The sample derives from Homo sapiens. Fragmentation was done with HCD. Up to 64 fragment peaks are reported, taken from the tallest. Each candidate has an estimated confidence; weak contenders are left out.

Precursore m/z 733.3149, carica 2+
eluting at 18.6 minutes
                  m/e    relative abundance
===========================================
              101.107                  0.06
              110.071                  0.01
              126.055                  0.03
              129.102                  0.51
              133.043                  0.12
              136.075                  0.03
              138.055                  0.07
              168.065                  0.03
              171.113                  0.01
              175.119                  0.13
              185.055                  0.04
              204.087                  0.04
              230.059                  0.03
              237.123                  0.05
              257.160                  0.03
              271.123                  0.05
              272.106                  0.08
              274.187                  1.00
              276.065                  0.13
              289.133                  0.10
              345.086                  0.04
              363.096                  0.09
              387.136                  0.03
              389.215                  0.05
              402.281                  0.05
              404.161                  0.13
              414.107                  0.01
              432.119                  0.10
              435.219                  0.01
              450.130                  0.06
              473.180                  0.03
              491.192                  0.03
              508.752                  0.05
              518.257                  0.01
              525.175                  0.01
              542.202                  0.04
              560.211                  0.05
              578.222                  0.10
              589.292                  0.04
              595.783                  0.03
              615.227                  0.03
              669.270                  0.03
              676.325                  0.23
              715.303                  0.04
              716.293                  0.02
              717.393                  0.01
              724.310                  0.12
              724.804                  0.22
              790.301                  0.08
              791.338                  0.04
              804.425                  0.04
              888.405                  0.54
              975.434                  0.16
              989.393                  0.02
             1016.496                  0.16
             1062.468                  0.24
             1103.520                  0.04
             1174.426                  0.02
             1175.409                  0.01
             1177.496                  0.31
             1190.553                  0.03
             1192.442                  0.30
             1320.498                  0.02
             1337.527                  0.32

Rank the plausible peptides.
KC(+57.02)DSSPDSAEDVR (0.99)

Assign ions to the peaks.
mz,ion
274.187,y2
888.405,y8
1337.527,y12
1177.496,y11
1192.442,b11
1062.468,y10
676.325,y6
724.804,precursor-17^2+
975.434,y9
276.065,int. C(+57.02)D
404.161,b3
175.119,y1
724.310,precursor-18^2+
133.043,imm. C(cam)
289.133,b2
578.222,b5
363.096,int. C(+57.02)DS
790.301,b7
272.106,b2-17
101.107,a1
450.130,int. C(+57.02)DSS
560.211,b5-18
389.215,y3
271.123,b2-18
345.086,int. C(+57.02)DS-18
589.292,y5
615.227,int. PDSAED
491.192,b4
669.270,y12^2+
473.180,b4-18
257.160,y2-17
387.136,b3-17
1174.426,b11-18
1320.498,y12-17
1175.409,b11-17
518.257,y4

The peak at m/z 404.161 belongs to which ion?
m/z 404.161 is identified as b3, representing the first 3 residues (KCD), charge 1+.

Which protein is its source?
Alpha-2-HS-glycoprotein (AHSG, P02765), residues 131 to 143.

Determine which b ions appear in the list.
b2, b3, b4, b5, b7 and b11.

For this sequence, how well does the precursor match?
By calculation the m/z is 733.3148, which means an error of +0.1 ppm.